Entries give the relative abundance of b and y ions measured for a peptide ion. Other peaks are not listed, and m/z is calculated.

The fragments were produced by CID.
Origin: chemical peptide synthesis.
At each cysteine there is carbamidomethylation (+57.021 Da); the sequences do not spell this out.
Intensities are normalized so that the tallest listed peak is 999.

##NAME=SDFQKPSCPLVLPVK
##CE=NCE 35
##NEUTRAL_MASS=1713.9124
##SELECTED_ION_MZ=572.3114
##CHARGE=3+
#ProductMz	abundance	annotation
203.066	80	b2
343.234	60	y3
350.135	60	b3
383.265	609	y7++
395.690	20	b7++
456.318	150	y4
463.281	80	y8++
475.705	120	b8++
478.193	80	b4
506.797	20	y9++
524.232	50	b9++
555.386	480	y5
580.774	10	b10++
606.288	50	b5
619.370	340	y11++
630.308	50	b11++
668.471	70	y6
683.400	320	y12++
686.850	40	b12++
703.341	10	b6
756.934	999	y13++
765.523	739	y7
784.911	10	b14++
790.373	30	b7
814.447	70	y14++
950.404	260	b8
1109.639	20	y10
$$$$

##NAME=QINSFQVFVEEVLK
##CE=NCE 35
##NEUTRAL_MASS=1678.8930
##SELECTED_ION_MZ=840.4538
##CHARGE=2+
#ProductMz	abundance	annotation
260.197	79	y2
359.265	53	y3
488.308	105	y4
545.811	26	y9++
590.293	105	b5
617.350	368	y5
662.861	53	y11++
716.419	289	y6
718.352	53	b6
719.882	184	y12++
776.424	210	y13++
817.420	421	b7
863.487	999	y7
962.556	683	y8
964.489	79	b8
1063.557	79	b9
1090.614	999	y9
1192.600	53	b10
1237.683	210	y10
1321.642	26	b11
1324.715	158	y11
1420.711	53	b12
1438.758	552	y12
1533.795	53	b13
$$$$

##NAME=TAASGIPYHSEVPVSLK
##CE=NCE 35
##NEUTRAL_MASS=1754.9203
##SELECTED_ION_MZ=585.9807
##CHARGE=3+
#ProductMz	abundance	annotation
173.092	61	b2
244.129	61	b3
331.161	45	b4
501.267	76	b6
543.350	15	y5
628.338	257	y11++
684.880	45	y12++
713.390	212	y13++
756.906	681	y14++
792.425	999	y15++
827.944	45	y16++
858.493	15	y8
$$$$

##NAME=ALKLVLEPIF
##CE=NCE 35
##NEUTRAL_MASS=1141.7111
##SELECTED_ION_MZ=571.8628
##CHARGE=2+
#ProductMz	abundance	annotation
166.086	40	y1
279.170	40	y2
313.223	40	b3
376.223	849	y3
426.307	40	b4
432.781	160	b8++
479.802	20	y8++
489.323	290	b9++
505.266	639	y4
525.376	310	b5
536.344	40	y9++
618.350	240	y5
638.460	609	b6
717.418	40	y6
767.503	999	b7
830.502	130	y7
864.555	30	b8
958.597	50	y8
977.639	410	b9
$$$$

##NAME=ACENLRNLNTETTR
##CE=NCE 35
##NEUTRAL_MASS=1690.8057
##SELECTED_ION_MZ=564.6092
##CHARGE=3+
#ProductMz	abundance	annotation
232.075	130	b2
361.118	50	b3
372.677	20	b6++
377.214	80	y3
429.698	60	b7++
475.161	30	b4
486.240	290	b8++
506.257	120	y4
543.261	210	b9++
552.791	719	y9++
588.245	40	b5
593.785	60	b10++
607.305	230	y5
609.333	80	y10++
658.307	70	b11++
666.355	210	y11++
721.348	460	y6
730.876	999	y12++
744.346	30	b6
810.892	30	y13++
834.432	10	y7
858.389	40	b7
948.474	10	y8
971.473	40	b8
1085.516	10	b9
$$$$

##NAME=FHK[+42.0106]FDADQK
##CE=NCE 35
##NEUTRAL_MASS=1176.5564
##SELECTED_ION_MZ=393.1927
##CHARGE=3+
#ProductMz	abundance	annotation
147.113	40	y1
231.121	100	y4++
275.171	470	y2
285.135	90	b2
288.635	80	y5++
301.658	160	b4++
359.171	999	b5++
362.169	50	y6++
447.222	60	y7++
452.203	579	b7++
455.240	80	b3
461.235	559	y4
515.751	60	y8++
516.233	30	b8++
576.262	270	y5
602.309	100	b4
717.336	80	b5
788.373	20	b6
$$$$